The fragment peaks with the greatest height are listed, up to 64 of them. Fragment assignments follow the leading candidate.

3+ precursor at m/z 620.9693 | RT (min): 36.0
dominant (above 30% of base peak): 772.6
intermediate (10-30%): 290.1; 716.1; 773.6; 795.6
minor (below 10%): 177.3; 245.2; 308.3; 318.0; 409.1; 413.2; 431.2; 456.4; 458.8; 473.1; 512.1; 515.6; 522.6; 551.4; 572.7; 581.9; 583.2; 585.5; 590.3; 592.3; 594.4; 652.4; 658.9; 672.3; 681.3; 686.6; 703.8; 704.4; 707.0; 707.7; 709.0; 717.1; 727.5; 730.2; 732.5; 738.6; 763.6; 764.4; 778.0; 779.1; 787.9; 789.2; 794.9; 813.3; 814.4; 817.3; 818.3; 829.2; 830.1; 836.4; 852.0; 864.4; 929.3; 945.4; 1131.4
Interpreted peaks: a2 = 290.1, b2 = 318.0, y12(2+) or b12-H2O(2+) = 716.1, y6 = 730.2, y13(2+) = 772.6, y7 = 817.3, y7 iso1 = 818.3, b7 = 945.4
Candidates: {"[Carbamidomethyl]-FIINDREVSDSDTHR": "probable, 85%"}
Mass error: +5.3 ppm | Explained intensity: 52% | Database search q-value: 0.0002 | Protein: Myomesin 2 (Myom2, Q14BI5) | Taxon: Mus musculus | Neutral mass: 1859.886 Da | Order not fixed by the main ion series: F1-I2, I3-E7, D10-R15

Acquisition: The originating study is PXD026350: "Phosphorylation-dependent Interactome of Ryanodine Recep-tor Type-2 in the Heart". Sample species: Mus musculus. The study maps proteins that bind the cardiac ryanodine receptor RyR2 in mouse ventricles and asks how phosphorylation at serine 2814 changes these interactions. Wild-type ventricular lysates were pulled down with anti-RyR2 antibody, IgG isotype control or beads only. Parallel anti-RyR2 pull-downs were done from wild-type, S2814A (non-phosphorylatable) and S2814D (phosphomimetic) knock-in mice. Sample details: material: heart ventricle lysate. Peptides were generated by digestion with trypsin. Precursors were fragmented using CID; instrument: LTQ Orbitrap Discovery. Expect fragment mass errors of up to 0.5 m/z.